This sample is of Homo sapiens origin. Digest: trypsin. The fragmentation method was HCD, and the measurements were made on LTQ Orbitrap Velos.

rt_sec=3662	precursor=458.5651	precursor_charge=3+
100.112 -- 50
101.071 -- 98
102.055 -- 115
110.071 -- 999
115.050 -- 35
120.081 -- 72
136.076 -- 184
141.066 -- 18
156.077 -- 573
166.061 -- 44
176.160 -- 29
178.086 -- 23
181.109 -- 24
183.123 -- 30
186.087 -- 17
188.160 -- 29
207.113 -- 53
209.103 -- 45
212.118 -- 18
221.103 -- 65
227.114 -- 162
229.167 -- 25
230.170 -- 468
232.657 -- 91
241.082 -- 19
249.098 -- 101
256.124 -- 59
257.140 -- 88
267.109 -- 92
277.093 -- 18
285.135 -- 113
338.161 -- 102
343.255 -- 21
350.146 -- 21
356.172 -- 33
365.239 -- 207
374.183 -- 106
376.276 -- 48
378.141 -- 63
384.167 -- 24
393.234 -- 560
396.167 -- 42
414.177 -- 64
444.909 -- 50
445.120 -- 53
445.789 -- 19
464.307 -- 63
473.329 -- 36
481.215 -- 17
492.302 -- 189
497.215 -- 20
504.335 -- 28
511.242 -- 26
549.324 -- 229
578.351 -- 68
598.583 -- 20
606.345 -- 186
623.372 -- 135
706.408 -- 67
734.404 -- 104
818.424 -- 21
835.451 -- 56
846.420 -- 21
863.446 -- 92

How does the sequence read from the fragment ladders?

Since the precursor at m/z 458.5651 has charge 3+, its neutral mass is 1372.673 Da.

The y ions, taken from the C-terminus, build up from water plus a proton (19.018):
y1 156.077: +137.059 = H
y2 227.114: +71.037 = A
y3 374.183: +147.069 = F
y4 511.242: +137.059 = H
Gap between the last y ion and the whole peptide (MH+): 862.44 = unidentified residues

For the b series, read from the N-terminus and start from a proton (1.007):
b1 393.234: +392.227 = Y with the terminal +229.16
b2 492.302: +99.068 = V
b3 549.324: +57.022 = G
b4 606.345: +57.021 = G
b5 734.404: +128.059 = Q
b6 863.446: +129.042 = E

Matched to [+229.1629]-YVGGQEHFAH, 1372.673 Da calc.

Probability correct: 0.99
Peaks accounted for: [(156.077, "y1"), (227.114, "y2"), (374.183, "y3"), (511.242, "y4"), (256.124, "y4 2+"), (393.234, "b1"), (492.302, "b2"), (549.324, "b3"), (606.345, "b4"), (734.404, "b5"), (863.446, "b6"), (209.103, "y2-H2O"), (356.172, "y3-H2O"), (846.420, "b6-NH3"), (365.239, "a1"), (464.307, "a2"), (578.351, "a4"), (706.408, "a5"), (835.451, "a6"), (115.050, "internal-GG"), (186.087, "internal-GQ"), (249.098, "internal-EH-H2O"), (257.140, "internal-HF-CO"), (267.109, "internal-EH"), (285.135, "internal-HF"), (396.167, "internal-EHF-H2O"), (414.177, "internal-EHF"), (101.071, "immonium Q"), (102.055, "immonium E"), (110.071, "immonium H"), (120.081, "immonium F"), (136.076, "immonium Y"), (230.170, "whole tag")]